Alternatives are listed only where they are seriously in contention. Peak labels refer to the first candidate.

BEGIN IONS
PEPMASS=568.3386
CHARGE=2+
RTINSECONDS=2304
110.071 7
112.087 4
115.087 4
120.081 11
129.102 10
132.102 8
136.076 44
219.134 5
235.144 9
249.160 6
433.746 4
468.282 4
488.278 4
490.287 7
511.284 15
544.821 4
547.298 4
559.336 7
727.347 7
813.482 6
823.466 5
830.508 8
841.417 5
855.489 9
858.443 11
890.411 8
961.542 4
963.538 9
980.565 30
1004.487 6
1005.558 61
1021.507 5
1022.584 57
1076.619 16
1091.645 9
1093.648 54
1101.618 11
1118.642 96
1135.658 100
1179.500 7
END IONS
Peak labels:
112.087,imm(R-NH3)
120.081,imm(F)
132.102,y(1)
219.134,y(2)
490.287,y(8)++
559.336,precursor-H2O++
813.482,b(6)-NH3
823.466,y(7)
830.508,b(6)
Match: RRFTLRSSL, 90%
Mods: none
Molecular formula: C49H86N18O13
Monoisotopic mass: 1134.6622 Da
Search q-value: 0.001
Protein: Zinc finger and BTB domain-containing protein 2 (ZBTB2, Q8N680)

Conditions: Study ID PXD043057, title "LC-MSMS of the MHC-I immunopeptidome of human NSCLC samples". Organism: Homo sapiens. Conditions of this sample: material: lung tumor tissue; clinical group: non-small cell lung carcinoma; extract: MHC class I immunoprecipitation (W6/32), eluted peptides. Was there a digestion step? No, the peptides were measured without protease treatment. Instrument | orbitrap.